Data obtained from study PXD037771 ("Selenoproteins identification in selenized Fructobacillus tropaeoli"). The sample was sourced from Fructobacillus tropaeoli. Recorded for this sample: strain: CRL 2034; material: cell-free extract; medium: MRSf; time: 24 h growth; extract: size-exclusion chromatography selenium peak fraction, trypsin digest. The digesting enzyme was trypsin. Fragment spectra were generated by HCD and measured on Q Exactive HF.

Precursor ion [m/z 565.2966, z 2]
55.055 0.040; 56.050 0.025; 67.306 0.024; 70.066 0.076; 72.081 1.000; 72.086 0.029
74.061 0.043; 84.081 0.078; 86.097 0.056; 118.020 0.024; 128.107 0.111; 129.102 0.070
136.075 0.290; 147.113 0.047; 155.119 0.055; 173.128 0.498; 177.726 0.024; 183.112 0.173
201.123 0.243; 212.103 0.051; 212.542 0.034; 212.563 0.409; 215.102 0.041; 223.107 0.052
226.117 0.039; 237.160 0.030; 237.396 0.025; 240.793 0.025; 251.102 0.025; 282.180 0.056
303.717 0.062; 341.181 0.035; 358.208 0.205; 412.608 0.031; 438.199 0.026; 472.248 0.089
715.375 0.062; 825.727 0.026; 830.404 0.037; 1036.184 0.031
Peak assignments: y1+ (147.113), y3+ (358.208), y7+ (715.375), y8+ (830.404), b2+ (201.123), b5+ (472.248), y1-H2O+ (129.102), y3-NH3+ (341.181), b2-H2O+ (183.112), b3-H2O+ (282.180), a2+ (173.128), int(NP) (212.103), int(VD) (215.102), P immonium (70.066), V immonium (72.081), T immonium (74.061), K-NH3 immonium (84.081)
Candidate: VTVDGSVNPNK
Reliability: firm
Error: +1.0 ppm; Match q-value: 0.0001; Protein: Contains 28 RHS repeats (RhsA) (R53137_KAKDMLNK_00832, A0ABM9MUM6); Position in protein: 1725-1735; Neutral mass: 1128.579 Da; Residues whose order the peaks leave open: V1-T2, S6-N8, P9-N10